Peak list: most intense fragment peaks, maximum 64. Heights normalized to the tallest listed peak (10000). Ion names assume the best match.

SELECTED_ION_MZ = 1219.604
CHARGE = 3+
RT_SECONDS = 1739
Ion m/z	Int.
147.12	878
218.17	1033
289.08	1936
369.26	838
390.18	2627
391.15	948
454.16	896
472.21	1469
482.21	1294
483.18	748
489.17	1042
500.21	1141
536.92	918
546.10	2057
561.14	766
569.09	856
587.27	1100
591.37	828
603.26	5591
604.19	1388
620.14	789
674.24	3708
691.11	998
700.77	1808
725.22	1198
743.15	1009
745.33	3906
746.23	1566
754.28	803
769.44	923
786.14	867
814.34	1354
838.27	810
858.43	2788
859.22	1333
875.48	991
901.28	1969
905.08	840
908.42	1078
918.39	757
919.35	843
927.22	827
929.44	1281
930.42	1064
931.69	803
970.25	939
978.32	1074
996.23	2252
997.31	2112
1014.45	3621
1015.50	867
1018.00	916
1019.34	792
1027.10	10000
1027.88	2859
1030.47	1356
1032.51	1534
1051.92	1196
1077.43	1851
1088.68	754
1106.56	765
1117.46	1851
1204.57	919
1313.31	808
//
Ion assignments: 147.12 (y1 +K) | 218.17 (y2 +A) | 289.08 (y3 +A) | 390.18 (y4 +T) | 489.17 (y5 +V) | 546.10 (y6 +G) | 603.26 (y7 +G) | 745.33 (y9 +AA) | 858.43 (y10 +L) | 929.44 (y11 +A) | 1030.47 (y12 +T) | 1117.46 (y13 +S) | 1204.57 (y14 +S) | 905.08 (y20++) | 978.32 (y21++ +F) | 1027.10 (y22++ +P) | 1077.43 (y23++ +T) | 1313.31 (y28++) | 500.21 (b5) | 587.27 (b6 +S) | 919.35 (b10) | 1032.51 (b11 +L) | 482.21 (b5-H2O) | 814.34 (b9-H2O) | 901.28 (b10-H2O) | 1014.45 (b11-H2O) | 472.21 (y5-NH3 or a5) | 674.24 (b7 or y8) | 391.15 (y4 iso1) | 604.19 (y7 iso1) | 746.23 (y9 iso1) | 1015.50 (b11-H2O iso1)
Proposed sequence: SPTTLSSSASLPTSVSTPFTGC(cam)QSASSTALAAGGVTAAK (very strong)
Formula: C153H254N42O59S; Backbone bonds with an ion: 21 of 38; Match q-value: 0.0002; Order taken from the database: S1-L5, S7-S10, P12-S16, T20-A25

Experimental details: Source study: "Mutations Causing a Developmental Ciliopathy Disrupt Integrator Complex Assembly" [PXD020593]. The study's record names Drosophila melanogaster and Homo sapiens. Nuclear extracts, anti-FLAG agarose immunoprecipitation, S-Trap digestion with trypsin; nanoLC-MS/MS on C18 PepMap column, Orbitrap Fusion, positive mode top-speed DDA with ion-trap CID MS/MS, label free. Proteolytic enzyme: trypsin. Spectra from Orbitrap Fusion. Fragment tolerance: 0.5 m/z.